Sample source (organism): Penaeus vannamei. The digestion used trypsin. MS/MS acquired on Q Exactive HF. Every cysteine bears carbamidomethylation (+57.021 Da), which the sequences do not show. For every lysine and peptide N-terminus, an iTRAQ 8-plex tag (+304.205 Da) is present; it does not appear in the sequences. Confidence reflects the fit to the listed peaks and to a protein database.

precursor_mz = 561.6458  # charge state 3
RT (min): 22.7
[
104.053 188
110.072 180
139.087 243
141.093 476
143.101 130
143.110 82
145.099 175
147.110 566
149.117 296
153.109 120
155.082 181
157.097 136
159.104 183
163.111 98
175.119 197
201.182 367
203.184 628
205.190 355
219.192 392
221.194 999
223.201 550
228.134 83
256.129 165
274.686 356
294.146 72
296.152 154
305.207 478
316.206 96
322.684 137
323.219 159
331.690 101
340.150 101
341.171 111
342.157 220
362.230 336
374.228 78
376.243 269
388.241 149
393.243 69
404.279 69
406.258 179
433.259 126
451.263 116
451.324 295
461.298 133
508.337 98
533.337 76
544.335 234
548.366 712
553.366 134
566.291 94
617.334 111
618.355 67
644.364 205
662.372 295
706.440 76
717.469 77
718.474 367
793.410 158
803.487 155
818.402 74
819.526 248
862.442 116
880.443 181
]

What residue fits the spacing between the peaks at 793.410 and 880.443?
The gap amounts to 87.033; the matching residue is serine (S) at residue mass 87.032.

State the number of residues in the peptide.
It contains 11 residues.

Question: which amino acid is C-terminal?
The residue is lysine (K).

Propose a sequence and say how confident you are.
AGQTMSPGTPK
Confidence: 99%

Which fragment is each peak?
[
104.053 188 immonium M
110.072 180 ?
139.087 243 ?
141.093 476 ?
143.101 130 ?
143.110 82 ?
145.099 175 ?
147.110 566 ?
149.117 296 ?
153.109 120 ?
155.082 181 ?
157.097 136 ?
159.104 183 ?
163.111 98 ?
175.119 197 ?
201.182 367 ?
203.184 628 ?
205.190 355 ?
219.192 392 ?
221.194 999 ?
223.201 550 ?
228.134 83 ?
256.129 165 int. PGT
274.686 356 y2^2
294.146 72 ?
296.152 154 ?
305.207 478 ?
316.206 96 y3-H2O^2
322.684 137 ?
323.219 159 ?
331.690 101 ?
340.150 101 ?
341.171 111 ?
342.157 220 ?
362.230 336 ?
374.228 78 ?
376.243 269 b1
388.241 149 ?
393.243 69 y5-H2O^2
404.279 69 ?
406.258 179 ?
433.259 126 ?
451.263 116 ?
451.324 295 ?
461.298 133 ?
508.337 98 ?
533.337 76 ?
544.335 234 ?
548.366 712 y2
553.366 134 ?
566.291 94 ?
617.334 111 ?
618.355 67 ?
644.364 205 b4-H2O
662.372 295 b4
706.440 76 y4
717.469 77 ?
718.474 367 ?
793.410 158 b5
803.487 155 y5
818.402 74 ?
819.526 248 ?
862.442 116 ?
880.443 181 b6
]

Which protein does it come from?
VCBS repeat-containing protein (C7M84_000902, A0A423TV81), residues 295 to 305.